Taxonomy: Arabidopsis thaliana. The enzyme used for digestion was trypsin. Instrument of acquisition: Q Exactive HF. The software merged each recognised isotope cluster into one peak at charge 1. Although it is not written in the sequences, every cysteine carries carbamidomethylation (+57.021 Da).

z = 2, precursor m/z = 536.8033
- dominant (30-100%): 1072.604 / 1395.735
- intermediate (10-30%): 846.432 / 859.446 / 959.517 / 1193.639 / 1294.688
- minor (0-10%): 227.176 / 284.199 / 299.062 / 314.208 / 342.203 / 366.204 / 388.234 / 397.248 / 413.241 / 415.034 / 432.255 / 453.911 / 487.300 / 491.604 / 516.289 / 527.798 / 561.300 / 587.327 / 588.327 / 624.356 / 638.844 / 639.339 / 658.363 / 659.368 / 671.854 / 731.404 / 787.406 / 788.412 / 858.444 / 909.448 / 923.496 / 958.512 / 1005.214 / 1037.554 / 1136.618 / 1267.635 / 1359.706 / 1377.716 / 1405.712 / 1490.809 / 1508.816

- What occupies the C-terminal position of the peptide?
  Arginine, R.

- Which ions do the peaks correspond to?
  1072.604 parent; 846.432 y7; 959.517 y8; 561.300 y4; 731.404 y6; 227.176 b2; 342.203 b3; 413.241 b4; 366.204 y6++; 314.208 a3; 432.255 y3; 527.798 parent-H2O++

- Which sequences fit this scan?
  ILDAVEKER [0.99]

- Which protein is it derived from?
  Sucrose-phosphate synthase 1 (SPS1, Q94BT0), residues 787 to 795.

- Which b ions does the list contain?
  b2, b3 and b4.